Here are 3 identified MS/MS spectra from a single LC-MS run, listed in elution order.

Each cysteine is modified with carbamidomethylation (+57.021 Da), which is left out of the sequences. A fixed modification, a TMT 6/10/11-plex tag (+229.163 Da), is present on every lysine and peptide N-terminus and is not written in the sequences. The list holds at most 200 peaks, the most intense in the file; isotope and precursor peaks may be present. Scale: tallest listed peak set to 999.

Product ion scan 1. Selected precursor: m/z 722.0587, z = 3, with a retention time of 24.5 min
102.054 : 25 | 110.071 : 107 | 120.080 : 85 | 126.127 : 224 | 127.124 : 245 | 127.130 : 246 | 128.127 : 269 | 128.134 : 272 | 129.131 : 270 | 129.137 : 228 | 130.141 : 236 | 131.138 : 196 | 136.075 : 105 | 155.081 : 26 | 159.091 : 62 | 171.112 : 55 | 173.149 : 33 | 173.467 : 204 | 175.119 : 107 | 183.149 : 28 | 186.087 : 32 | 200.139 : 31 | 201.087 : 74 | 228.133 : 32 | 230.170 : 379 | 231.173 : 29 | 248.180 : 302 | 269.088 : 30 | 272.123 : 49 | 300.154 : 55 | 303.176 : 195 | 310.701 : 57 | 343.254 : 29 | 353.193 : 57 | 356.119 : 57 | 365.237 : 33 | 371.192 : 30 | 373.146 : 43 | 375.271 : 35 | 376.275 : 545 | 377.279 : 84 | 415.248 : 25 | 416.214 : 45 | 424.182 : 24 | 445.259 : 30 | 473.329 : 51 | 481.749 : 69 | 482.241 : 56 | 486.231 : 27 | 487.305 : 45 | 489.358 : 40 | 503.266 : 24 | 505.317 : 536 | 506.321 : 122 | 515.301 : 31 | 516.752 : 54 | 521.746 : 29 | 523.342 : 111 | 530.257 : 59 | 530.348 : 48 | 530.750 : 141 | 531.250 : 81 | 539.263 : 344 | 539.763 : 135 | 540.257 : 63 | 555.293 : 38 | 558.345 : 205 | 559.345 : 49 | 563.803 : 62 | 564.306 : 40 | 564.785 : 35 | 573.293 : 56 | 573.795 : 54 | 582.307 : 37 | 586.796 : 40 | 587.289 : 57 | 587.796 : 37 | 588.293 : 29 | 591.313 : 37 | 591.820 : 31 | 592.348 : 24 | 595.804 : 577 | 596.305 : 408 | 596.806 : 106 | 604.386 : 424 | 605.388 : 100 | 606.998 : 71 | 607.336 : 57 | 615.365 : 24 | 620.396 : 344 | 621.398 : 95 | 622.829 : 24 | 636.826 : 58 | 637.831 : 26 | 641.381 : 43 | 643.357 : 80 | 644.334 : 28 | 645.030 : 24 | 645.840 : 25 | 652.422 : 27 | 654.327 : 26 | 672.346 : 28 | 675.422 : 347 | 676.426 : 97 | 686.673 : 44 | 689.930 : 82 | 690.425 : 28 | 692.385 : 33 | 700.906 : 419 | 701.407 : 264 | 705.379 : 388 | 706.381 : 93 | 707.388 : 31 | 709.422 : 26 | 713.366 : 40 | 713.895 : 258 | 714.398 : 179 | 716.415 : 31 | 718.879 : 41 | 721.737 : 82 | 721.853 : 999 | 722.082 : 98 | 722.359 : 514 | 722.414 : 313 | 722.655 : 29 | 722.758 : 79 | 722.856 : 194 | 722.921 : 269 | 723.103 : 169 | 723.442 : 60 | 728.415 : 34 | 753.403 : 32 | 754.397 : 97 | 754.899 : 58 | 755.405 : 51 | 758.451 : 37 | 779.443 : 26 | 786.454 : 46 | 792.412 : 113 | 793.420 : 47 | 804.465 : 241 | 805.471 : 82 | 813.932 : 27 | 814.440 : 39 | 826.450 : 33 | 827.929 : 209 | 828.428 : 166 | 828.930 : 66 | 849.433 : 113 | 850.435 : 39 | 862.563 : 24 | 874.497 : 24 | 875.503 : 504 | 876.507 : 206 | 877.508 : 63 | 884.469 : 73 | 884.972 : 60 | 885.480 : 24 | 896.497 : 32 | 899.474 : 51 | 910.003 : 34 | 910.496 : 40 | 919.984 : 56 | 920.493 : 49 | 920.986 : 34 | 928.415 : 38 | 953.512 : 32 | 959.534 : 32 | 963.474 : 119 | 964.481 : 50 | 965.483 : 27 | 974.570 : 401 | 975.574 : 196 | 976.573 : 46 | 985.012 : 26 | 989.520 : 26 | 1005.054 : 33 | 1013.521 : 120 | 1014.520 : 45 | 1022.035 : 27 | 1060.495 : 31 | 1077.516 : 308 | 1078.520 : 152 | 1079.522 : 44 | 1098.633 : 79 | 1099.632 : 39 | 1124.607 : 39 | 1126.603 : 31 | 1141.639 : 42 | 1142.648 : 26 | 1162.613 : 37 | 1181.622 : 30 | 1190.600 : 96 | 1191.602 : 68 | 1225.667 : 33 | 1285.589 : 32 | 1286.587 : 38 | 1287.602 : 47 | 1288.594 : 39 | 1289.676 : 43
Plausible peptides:
* GTGLM(ox)SGNNIVAEAVEK | firm
Modified residues: oxidation on M5
Matched intensity: 44%
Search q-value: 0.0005
Organism: Chaetomium thermophilum
Observed mass: 2163.154 Da
Residues whose order the peaks leave open: G1-G3
Matched peaks:
y1 376.275
y2 505.317
y3 604.386
y4 675.422
y5 804.465
y6 875.503
y7 974.570
b3 445.259
b4 558.345
b5 705.379
b6 792.412
b7 849.433
b8 963.474
b9 1077.516
b10 1190.600
b11 1289.676
y2-H2O 487.305
y5-H2O 786.454
y9-H2O^2 592.348
b5-CH4SO 641.381
b6-CH4SO 728.415
b8-CH4SO 899.474
b9-CH4SO 1013.521
b9-NH3 1060.495
b10-CH4SO 1126.603
b11-CH4SO 1225.667
a4 530.348
a10 1162.613
int. AEA 272.123
int. VAE 300.154
int. VAEA 371.192
int. SGNN 373.146
immonium E 102.054
intact tag 230.170
reporter 126.127
reporter 127.124
reporter 127.130
reporter 128.127
reporter 128.134
reporter 129.131
reporter 129.137
reporter 130.141
reporter 131.138
intact tag+i 231.173
y1+i 377.279
y2+i 506.321
b4+i 559.345
y3+i 605.388
y4+i 676.426
b5+i 706.381
b5+2i 707.388
b6+i 793.420
y5+i 805.471
b7+i 850.435
y6+i 876.507
y6+2i 877.508
b8+i 964.481
b8+2i 965.483
y7+i 975.574
y7+2i 976.573
b9-CH4SO+i 1014.520
b9+i 1078.520
b9+2i 1079.522
b10+i 1191.602

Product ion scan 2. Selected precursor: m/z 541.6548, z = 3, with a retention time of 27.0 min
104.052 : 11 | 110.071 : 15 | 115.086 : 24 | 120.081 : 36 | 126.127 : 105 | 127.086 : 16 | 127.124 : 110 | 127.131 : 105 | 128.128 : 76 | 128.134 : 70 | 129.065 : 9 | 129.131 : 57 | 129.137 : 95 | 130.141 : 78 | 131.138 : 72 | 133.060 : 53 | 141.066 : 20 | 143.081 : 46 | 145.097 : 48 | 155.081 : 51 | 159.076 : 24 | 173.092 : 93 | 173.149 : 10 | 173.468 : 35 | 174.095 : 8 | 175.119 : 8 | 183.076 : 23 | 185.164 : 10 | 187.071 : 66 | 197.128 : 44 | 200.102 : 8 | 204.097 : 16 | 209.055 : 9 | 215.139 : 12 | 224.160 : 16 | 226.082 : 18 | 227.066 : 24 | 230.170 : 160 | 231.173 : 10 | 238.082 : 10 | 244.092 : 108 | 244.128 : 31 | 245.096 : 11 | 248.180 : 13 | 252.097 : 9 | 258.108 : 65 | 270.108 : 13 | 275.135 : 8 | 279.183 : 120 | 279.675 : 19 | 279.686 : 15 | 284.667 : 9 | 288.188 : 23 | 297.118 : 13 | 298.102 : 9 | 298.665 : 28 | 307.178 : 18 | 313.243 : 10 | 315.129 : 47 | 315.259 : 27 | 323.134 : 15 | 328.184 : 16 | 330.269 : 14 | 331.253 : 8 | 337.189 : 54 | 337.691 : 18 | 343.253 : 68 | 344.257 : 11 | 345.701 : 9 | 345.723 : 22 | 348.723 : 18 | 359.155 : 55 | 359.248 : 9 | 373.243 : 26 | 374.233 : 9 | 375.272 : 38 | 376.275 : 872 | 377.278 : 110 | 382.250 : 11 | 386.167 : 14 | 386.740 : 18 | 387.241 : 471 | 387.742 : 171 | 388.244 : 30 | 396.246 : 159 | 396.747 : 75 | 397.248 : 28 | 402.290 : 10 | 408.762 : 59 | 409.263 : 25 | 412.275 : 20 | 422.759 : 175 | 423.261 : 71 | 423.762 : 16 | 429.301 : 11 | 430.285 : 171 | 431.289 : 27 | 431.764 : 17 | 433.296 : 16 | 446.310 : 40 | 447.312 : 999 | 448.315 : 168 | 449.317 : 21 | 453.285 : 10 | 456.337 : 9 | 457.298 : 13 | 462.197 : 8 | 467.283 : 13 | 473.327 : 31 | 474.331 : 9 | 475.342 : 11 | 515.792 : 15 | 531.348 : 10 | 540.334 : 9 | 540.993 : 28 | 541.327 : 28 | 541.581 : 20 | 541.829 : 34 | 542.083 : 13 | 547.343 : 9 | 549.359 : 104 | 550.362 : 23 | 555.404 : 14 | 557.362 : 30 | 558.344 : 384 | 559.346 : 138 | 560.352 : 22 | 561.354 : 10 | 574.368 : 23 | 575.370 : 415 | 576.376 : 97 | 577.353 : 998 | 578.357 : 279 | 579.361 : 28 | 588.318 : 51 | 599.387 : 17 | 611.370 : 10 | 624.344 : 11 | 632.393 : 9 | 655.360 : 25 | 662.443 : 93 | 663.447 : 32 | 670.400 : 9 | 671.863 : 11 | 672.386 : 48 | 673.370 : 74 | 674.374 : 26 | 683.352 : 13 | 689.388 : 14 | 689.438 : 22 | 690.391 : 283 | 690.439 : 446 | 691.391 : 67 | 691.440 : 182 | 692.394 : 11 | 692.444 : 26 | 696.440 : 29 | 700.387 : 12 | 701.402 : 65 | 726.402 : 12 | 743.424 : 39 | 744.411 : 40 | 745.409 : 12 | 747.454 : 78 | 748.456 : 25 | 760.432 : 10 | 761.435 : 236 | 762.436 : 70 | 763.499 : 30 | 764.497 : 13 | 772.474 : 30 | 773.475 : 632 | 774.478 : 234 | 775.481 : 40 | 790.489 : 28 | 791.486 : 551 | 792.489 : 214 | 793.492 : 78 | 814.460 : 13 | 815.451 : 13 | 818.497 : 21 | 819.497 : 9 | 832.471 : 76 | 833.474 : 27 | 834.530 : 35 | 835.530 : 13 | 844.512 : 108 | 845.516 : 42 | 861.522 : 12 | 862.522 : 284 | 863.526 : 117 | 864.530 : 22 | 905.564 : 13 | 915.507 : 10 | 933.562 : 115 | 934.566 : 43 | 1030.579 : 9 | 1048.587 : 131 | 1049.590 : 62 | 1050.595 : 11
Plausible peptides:
* LSFITAADQAK | firm
Modified residues: only the fixed ones
Matched intensity: 79%
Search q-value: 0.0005
Organism: Chaetomium thermophilum
Observed mass: 1621.943 Da
Residues whose order the peaks leave open: none
Matched peaks:
y1 376.275
y2 447.312
y2^2 224.160
y3 575.370
y3^2 288.188
y4 690.391
y4^2 345.701
y5 761.435
y6 832.471
b1 343.253
b2 430.285
b3 577.353
b4 690.439
b5 791.486
b6 862.522
b7 933.562
b8 1048.587
y1-NH3 359.248
y2-H2O 429.301
y3-H2O 557.362
y3-NH3 558.344
y3-NH3^2 279.675
y4-H2O 672.386
y4-NH3 673.370
y4-NH3^2 337.189
y5-H2O 743.424
y5-NH3 744.411
y6-H2O 814.460
y6-NH3 815.451
y7-H2O 915.507
b2-H2O 412.275
b5-H2O 773.475
b6-H2O 844.512
b8-H2O 1030.579
a1 315.259
a2 402.290
a3 549.359
a4 662.443
a6 834.530
a7 905.564
int. AA-CO 115.086
int. AA 143.081
int. TA-CO 145.097
int. TA-H2O 155.081
int. AD-CO 159.076
int. TA 173.092
int. AD 187.071
int. IT-H2O 197.128
int. QA 200.102
int. IT 215.139
int. DQ 244.092
int. TAA 244.128
int. AAD 258.108
int. ADQ 315.129
int. TAAD 359.155
int. AADQ 386.167
immonium F 120.081
intact tag 230.170
reporter 126.127
reporter 127.124
reporter 127.131
reporter 128.128
reporter 128.134
reporter 129.131
reporter 129.137
reporter 130.141
reporter 131.138
int. TA+i 174.095
intact tag+i 231.173
int. DQ+i 245.096
y4-NH3^2+i 337.691
b1+i 344.257
y1+i 377.278
b2+i 431.289
y2+i 448.315
y2+2i 449.317
a3+i 550.362
y3-NH3+i 559.346
y3-NH3+2i 560.352
y3-NH3+3i 561.354
y3+i 576.376
b3+i 578.357
b3+2i 579.361
a4+i 663.447
y4-NH3+i 674.374
y4+i 691.391
b4+i 691.440
y4+2i 692.394
b4+2i 692.444
y5-NH3+i 745.409
y5+i 762.436
b5-H2O+i 774.478
b5-H2O+2i 775.481
b5+i 792.489
y6+i 833.474
a6+i 835.530
b6-H2O+i 845.516
b6+i 863.526
b6+2i 864.530
b7+i 934.566
b8+i 1049.590
b8+2i 1050.595
Likely co-fragmented peptide: SAAELMPPPTLLR, 3+, precursor 542.31. Ions: y1 175.119, b4 588.318, y5 599.387, y6 696.440, b5 701.402, y7 793.492

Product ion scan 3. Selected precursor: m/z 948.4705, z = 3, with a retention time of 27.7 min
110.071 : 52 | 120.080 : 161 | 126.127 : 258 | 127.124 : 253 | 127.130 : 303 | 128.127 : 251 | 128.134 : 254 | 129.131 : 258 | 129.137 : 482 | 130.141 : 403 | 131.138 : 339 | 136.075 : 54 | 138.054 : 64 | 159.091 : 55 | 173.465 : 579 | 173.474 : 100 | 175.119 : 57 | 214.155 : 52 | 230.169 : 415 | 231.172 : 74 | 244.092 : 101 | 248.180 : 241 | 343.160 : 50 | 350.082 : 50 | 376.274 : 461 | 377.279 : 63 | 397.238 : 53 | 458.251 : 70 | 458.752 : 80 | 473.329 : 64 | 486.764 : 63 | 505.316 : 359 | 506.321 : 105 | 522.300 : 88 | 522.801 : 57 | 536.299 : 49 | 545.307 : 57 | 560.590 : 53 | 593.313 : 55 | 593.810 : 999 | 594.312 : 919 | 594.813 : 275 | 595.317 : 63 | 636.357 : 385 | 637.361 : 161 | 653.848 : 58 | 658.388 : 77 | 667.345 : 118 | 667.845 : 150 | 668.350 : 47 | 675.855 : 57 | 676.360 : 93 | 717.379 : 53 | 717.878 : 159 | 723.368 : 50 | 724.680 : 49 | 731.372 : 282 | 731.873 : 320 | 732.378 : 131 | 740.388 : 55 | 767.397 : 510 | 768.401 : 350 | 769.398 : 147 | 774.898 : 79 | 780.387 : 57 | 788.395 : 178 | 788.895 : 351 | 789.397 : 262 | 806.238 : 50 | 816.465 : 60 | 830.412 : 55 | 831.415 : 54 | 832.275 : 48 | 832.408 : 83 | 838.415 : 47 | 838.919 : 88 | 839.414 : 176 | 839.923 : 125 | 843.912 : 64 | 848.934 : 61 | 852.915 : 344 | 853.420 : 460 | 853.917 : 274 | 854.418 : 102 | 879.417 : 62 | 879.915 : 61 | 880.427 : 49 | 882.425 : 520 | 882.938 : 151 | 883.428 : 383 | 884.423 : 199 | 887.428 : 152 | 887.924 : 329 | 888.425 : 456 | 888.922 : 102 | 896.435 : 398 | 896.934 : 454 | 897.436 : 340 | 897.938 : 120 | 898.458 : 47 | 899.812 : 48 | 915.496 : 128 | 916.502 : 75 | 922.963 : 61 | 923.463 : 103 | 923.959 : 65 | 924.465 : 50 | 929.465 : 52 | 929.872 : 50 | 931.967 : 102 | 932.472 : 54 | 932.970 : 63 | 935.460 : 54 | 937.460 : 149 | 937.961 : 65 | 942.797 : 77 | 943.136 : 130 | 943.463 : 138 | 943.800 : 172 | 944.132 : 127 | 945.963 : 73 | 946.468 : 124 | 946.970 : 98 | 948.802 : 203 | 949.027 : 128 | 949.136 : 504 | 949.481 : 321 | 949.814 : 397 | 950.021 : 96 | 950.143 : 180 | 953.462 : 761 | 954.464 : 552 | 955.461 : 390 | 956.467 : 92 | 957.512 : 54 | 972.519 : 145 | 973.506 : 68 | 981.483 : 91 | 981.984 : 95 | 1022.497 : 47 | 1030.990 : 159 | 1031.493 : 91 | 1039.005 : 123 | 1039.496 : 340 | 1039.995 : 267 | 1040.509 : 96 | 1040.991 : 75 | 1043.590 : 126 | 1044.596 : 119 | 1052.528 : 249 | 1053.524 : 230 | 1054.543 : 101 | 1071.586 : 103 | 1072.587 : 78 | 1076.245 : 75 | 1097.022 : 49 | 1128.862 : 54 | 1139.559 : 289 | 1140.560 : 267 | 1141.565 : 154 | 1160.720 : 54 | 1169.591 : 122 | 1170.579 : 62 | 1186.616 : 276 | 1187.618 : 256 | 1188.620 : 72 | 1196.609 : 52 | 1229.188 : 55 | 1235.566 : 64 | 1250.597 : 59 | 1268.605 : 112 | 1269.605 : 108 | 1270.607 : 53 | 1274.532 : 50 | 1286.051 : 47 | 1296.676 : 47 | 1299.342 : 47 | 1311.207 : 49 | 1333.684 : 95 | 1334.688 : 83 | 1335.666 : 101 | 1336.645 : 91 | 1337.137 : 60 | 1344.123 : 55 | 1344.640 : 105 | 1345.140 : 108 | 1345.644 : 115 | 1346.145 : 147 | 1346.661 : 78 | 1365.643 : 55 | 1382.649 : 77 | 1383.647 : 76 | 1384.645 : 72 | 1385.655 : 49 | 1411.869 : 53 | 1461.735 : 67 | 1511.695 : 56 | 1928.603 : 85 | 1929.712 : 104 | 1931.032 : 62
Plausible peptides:
* RGNTWAGVDFQNESVADMMEK | good
Modified residues: only the fixed ones
Matched intensity: 67%
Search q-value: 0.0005
Organism: Chaetomium thermophilum
Observed mass: 2842.390 Da
Residues whose order the peaks leave open: R1-T4, W5-A6
Matched peaks:
y1 376.274
y2 505.316
y3 636.357
y4 767.397
y5 882.425
y6 953.462
y7 1052.528
y8 1139.559
y9 1268.605
y10 1382.649
b4 658.388
b6 915.496
b6^2 458.251
b7 972.519
b7^2 486.764
b8 1071.586
b8^2 536.299
b9 1186.616
b9^2 593.810
b10 1333.684
b10^2 667.345
b11 1461.735
b11^2 731.372
b12^2 788.395
b13^2 852.915
b14^2 896.435
b15^2 945.963
b16^2 981.483
b17^2 1039.005
y9-H2O 1250.597
b9-NH3 1169.591
b13-H2O^2 843.912
b14-H2O^2 887.428
b14-NH3^2 887.924
b15-NH3^2 937.460
a8 1043.590
parent-NH3^3 942.797
int. NE 244.092
int. AGVD 343.160
immonium F 120.080
immonium W 159.091
intact tag 230.169
reporter 126.127
reporter 127.124
reporter 127.130
reporter 128.127
reporter 128.134
reporter 129.131
reporter 129.137
reporter 130.141
reporter 131.138
intact tag+i 231.172
y1+i 377.279
b6^2+i 458.752
y2+i 506.321
b9^2+i 594.312
b9^2+2i 594.813
b9^2+3i 595.317
y3+i 637.361
b10^2+i 667.845
b10^2+2i 668.350
b11^2+i 731.873
b11^2+2i 732.378
y4+i 768.401
y4+2i 769.398
b13^2+i 853.420
b13^2+2i 853.917
b13^2+3i 854.418
y5+i 883.428
b14-NH3^2+i 888.425
b14-NH3^2+2i 888.922
b14^2+i 896.934
b14^2+2i 897.436
b14^2+3i 897.938
b6+i 916.502
b15-NH3^2+i 937.961
parent-NH3^3+i 943.136
parent-NH3^3+2i 943.463
parent-NH3^3+3i 943.800
b15^2+i 946.468
b15^2+2i 946.970
y6+i 954.464
y6+2i 955.461
y6+3i 956.467
b16^2+i 981.984
a8+i 1044.596
y7+i 1053.524
b8+i 1072.587
y8+i 1140.560
y8+2i 1141.565
b9+i 1187.618
b9+2i 1188.620
y9+i 1269.605
y9+2i 1270.607
b10+i 1334.688
y10+i 1383.647
y10+2i 1384.645
y10+3i 1385.655

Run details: In terms of species, the sample is from Thermochaetoides thermophila. Experimental condition: strain: CGMCC 3.17990; material: mycelium; medium: CCM medium; time: 3 days growth; temperature: 30, 50 and 55 °C mixed in one TMT set; fraction: 16. Digested with trypsin. The mass spectrometer used was Q Exactive Plus, with HCD as the fragmentation method.